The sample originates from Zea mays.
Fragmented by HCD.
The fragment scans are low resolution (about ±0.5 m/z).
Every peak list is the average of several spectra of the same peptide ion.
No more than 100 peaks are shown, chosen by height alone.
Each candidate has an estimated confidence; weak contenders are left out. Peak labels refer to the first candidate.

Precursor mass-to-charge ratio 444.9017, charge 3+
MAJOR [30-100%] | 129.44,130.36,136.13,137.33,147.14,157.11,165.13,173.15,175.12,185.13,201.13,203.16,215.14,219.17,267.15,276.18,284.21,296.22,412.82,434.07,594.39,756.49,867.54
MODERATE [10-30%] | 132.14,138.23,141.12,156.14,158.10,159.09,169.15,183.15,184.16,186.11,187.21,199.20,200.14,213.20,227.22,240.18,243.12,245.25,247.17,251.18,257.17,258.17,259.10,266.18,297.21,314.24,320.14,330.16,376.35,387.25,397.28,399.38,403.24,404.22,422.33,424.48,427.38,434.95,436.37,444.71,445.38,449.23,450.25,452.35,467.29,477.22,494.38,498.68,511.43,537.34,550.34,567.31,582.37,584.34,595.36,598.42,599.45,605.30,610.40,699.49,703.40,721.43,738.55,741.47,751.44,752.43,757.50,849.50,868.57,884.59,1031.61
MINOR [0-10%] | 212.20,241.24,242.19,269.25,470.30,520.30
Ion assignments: 147.14 (y1+ +K) | 284.21 (y2+ +H) | 397.28 (y3+ +L) | 511.43 (y4+ +N) | 598.42 (y5+ +S) | 699.49 (y6+ +T) | 756.49 (y7+ +G) | 884.59 (y8+ +Q) | 1031.61 (y9+ +F) | 203.16 (b2+ +TT) | 449.23 (b4+ +VF) | 266.18 (y2-H2O+) | 185.13 (b2-H2O+) | 175.12 (a2+) | 599.45 (y5+ M+1) | 757.50 (y7+ M+1)
Candidates, best first:
* TTVFQGTSNLHK (near certain, 99%)
PTMs: none | Chemical formula: C58H93N17O19 | Calculated monoisotopic mass: 1331.6834 Da | Share of listed intensity explained: 22% | Cleavages seen: 10 of 11 | Order taken from the database: none